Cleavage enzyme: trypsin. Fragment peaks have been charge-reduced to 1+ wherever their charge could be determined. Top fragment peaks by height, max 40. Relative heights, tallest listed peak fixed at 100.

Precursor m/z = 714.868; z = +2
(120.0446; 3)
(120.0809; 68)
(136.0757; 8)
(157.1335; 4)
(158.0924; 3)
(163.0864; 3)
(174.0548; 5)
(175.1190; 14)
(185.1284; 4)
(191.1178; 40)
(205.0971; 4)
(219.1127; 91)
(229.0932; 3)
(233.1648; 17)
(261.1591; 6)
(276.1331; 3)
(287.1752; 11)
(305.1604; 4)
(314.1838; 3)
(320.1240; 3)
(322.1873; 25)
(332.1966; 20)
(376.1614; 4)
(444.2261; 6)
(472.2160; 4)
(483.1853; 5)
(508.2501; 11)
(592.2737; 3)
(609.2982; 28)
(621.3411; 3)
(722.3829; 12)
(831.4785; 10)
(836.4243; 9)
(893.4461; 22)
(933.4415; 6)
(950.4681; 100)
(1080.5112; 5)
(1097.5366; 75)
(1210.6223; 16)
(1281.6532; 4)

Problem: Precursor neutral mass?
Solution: The calculation (m/z − 1.00728) × 2 returns 1427.721 Da.

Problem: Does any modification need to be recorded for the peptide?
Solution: Modifications to report: none.

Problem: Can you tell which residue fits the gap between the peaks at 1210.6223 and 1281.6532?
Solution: Observed 71.0309, residue mass 71.0371, matched to alanine (A).

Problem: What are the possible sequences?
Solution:
1) FALFGGNITGEFR [99%]

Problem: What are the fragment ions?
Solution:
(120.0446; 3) [unassigned]
(120.0809; 68) [imm F]
(136.0757; 8) [unassigned]
(157.1335; 4) [internal AL-CO]
(158.0924; 3) [y(1)-NH3]
(163.0864; 3) [unassigned]
(174.0548; 5) [unassigned]
(175.1190; 14) [y(1)]
(185.1284; 4) [internal AL]
(191.1178; 40) [a(2)]
(205.0971; 4) [internal FG]
(219.1127; 91) [b(2)]
(229.0932; 3) [internal GGN]
(233.1648; 17) [internal LF-CO]
(261.1591; 6) [internal LF]
(276.1331; 3) [unassigned]
(287.1752; 11) [unassigned]
(305.1604; 4) [y(2)-NH3]
(314.1838; 3) [b(3)-H2O]
(320.1240; 3) [unassigned]
(322.1873; 25) [y(2)]
(332.1966; 20) [b(3)]
(376.1614; 4) [internal FGGN]
(444.2261; 6) [unassigned]
(472.2160; 4) [unassigned]
(483.1853; 5) [unassigned]
(508.2501; 11) [y(4)]
(592.2737; 3) [y(5)-NH3]
(609.2982; 28) [y(5)]
(621.3411; 3) [unassigned]
(722.3829; 12) [y(6)]
(831.4785; 10) [unassigned]
(836.4243; 9) [y(7)]
(893.4461; 22) [y(8)]
(933.4415; 6) [y(9)-NH3]
(950.4681; 100) [y(9)]
(1080.5112; 5) [y(10)-NH3]
(1097.5366; 75) [y(10)]
(1210.6223; 16) [y(11)]
(1281.6532; 4) [y(12)]

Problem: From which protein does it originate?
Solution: Activator of 90 kDa heat shock protein ATPase homolog 1 (LOC118276243, A0A2H1WIS9, Spodoptera frugiperda), residues 254 to 266; it is shared, with other genes numbering 1.

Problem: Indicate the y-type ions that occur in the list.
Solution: y1, y2, y4, y5, y6, y7, y8, y9, y10, y11 and y12.